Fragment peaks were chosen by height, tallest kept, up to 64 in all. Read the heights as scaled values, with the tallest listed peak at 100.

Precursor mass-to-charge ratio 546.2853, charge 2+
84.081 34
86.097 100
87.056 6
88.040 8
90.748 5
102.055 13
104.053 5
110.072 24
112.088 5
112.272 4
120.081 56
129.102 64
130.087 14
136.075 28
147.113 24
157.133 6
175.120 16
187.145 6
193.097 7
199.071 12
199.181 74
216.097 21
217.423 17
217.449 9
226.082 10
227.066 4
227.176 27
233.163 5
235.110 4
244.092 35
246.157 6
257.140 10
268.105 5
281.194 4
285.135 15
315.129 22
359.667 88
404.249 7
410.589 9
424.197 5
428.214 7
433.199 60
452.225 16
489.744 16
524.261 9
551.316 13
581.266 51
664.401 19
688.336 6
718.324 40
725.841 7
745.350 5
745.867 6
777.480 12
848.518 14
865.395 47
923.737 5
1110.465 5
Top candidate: IIFHENYR (0.99)
Elemental formula: C51H74N14O13
Precursor mass error: +0.1 ppm
Share of listed intensity explained: 66%
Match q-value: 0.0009
From protein: 3'-5' exoribonuclease HELZ2 (Helz2, E9QAM5)
Protein's organism: Mus musculus
Observed mass: 1090.556 Da
Peaks accounted for:
86.097	imm(L/I)
87.056	imm(N)
102.055	imm(E)
110.072	imm(H)
112.088	imm(R-NH3)
120.081	imm(F)
136.075	imm(Y)
175.120	y1
199.181	a2
216.097	int(EN-CO)
226.082	int(EN-H2O)
227.176	b2
244.092	int(EN)
257.140	int(FH-CO)
285.135	int(FH)
359.667	y5 2+
424.197	y6-H2O 2+
433.199	y6 2+
452.225	y3
489.744	y7 2+
581.266	y4
718.324	y5
865.395	y6

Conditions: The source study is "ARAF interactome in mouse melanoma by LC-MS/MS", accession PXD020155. Sample organism: Mus musculus. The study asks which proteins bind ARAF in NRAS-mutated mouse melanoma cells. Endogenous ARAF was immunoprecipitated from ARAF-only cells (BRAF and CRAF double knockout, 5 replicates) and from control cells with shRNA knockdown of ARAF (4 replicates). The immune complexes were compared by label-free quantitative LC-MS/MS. Sample conditions: strain: NRAS-mutated mouse melanoma cells; material: cultured melanoma cells; medium: HAM F-12 with 10% fetal bovine serum; extract: anti-ARAF immunoprecipitation, on-bead tryptic digest. Proteins were proteolysed with trypsin. How were the spectra acquired? On Q Exactive HF-X, using HCD.